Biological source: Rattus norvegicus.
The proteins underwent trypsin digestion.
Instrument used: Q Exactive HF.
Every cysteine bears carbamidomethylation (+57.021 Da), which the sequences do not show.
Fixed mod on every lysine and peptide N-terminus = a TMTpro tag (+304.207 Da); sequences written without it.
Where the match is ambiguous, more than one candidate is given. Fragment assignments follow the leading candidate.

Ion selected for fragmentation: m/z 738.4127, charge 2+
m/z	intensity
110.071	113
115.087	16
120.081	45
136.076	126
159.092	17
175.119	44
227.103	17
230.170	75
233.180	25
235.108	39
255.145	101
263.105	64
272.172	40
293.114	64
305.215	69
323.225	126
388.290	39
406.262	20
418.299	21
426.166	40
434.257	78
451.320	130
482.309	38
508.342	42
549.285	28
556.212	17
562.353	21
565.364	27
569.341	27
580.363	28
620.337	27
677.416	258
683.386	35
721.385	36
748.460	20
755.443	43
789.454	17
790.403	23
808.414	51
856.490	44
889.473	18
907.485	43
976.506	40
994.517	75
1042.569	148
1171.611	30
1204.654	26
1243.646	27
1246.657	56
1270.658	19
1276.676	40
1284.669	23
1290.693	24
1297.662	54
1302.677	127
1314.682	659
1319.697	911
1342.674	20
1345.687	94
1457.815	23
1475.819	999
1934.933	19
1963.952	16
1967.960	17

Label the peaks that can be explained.
1475.819 -> parent, 1042.569 -> y9, 255.145 -> y2-NH3, 434.257 -> b1, 994.517 -> b6, 305.215 -> cleaved tag, 808.414 -> b4, 175.119 -> y1, 856.490 -> y8, 907.485 -> b5, 755.443 -> y7, 976.506 -> b6-H2O, 272.172 -> y2, 482.309 -> y4, 721.385 -> b3, 569.341 -> y5, 620.337 -> b2, 1204.654 -> b8, 790.403 -> b4-H2O, 406.262 -> a1, 889.473 -> b5-H2O, 159.092 -> imm(W)

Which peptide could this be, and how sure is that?
EWTSVSPLPR, probability 99%

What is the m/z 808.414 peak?
The m/z 808.414 peak is b4, meaning the first 4 residues (EWTS), charge 1+.

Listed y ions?
y1, y2, y4, y5, y7, y8 and y9.